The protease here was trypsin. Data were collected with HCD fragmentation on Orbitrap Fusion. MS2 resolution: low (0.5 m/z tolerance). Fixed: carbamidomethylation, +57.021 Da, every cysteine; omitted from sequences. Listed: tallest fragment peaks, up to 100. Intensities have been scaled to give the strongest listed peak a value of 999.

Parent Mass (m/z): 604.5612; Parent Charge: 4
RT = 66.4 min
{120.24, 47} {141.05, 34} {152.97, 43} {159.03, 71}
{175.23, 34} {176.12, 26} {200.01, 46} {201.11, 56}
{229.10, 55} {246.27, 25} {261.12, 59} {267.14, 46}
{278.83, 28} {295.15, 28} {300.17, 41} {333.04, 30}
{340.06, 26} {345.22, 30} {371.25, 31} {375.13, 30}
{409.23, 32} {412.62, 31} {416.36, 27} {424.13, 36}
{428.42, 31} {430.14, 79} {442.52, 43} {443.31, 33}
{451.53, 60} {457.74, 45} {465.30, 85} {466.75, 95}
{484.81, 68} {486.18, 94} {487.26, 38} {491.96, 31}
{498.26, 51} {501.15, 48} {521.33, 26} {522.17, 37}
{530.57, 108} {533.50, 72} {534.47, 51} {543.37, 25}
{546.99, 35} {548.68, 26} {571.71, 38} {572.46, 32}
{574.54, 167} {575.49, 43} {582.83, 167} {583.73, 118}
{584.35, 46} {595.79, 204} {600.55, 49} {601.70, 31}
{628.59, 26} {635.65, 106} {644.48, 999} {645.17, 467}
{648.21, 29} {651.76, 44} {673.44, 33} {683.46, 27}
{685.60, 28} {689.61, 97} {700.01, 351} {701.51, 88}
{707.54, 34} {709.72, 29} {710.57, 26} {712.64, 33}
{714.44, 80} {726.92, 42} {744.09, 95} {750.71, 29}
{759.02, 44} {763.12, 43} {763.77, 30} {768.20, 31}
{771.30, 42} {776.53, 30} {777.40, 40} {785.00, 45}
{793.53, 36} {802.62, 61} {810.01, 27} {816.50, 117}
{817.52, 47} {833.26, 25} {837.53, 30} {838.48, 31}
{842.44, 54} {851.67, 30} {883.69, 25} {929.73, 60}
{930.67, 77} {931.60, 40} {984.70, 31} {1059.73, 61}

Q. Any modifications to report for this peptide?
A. None to report.

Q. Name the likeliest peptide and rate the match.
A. SGDAKLEDLAQPMEQIDGTLRK
Chance of being right: 0.99

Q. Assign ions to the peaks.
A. y(3) 416.36, y(5) 574.54, y(6) 689.61, y(7) 802.62, y(8) 930.67, y(9) 1059.73, y(9)(2+) 530.57, y(11)(2+) 644.48, b(7) 701.51, b(8) 816.50, b(9)(2+) 465.30, y(11)-H2O(2+) 635.65, y(12)-H2O(3+) 466.75, b(7)-H2O 683.46, y(5) isotope 575.49, b(8) isotope 817.52, y(8) isotope 931.60

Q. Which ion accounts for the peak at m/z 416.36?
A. The peak at m/z 416.36 is assigned to y(3), which represents the last 3 residues (LRK), charge 1+.

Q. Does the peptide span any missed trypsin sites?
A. 2, C-terminal to K5 and R21.

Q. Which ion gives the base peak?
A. The ion observed at m/z 644.48 is y(11)(2+). It represents the last 11 residues (PMEQIDGTLRK), charge 2+.